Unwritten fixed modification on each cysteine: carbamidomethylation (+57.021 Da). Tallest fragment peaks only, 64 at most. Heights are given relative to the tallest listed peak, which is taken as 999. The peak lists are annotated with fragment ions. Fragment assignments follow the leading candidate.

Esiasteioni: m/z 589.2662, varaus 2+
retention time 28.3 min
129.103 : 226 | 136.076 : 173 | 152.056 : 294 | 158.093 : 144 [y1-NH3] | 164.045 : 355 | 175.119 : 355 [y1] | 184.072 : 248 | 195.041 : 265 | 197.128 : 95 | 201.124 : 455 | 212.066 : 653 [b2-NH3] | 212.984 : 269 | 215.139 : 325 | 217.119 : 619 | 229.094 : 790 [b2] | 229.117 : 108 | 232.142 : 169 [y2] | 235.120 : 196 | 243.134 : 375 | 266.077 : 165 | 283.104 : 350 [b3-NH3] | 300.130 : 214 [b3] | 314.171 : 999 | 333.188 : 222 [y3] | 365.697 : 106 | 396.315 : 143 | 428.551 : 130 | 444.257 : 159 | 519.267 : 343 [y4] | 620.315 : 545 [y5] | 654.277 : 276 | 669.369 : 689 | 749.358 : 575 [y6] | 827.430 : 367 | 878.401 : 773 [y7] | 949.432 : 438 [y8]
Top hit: NNAEETWTGR
Reliability: 0.99
PTMs: none | Formula: C48H72N16O19 | Calculated monoisotopic mass: 1176.5160 Da | Precursor mass error: +1.6 ppm | Explained intensity: 44% | Bond coverage: 8 of 9 | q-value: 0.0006 | Order not fixed by the main ion series: none

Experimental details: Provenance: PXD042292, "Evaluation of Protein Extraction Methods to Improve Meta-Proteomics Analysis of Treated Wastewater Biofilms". Proteins were cut into peptides with trypsin. Spectrometer: Q Exactive HF.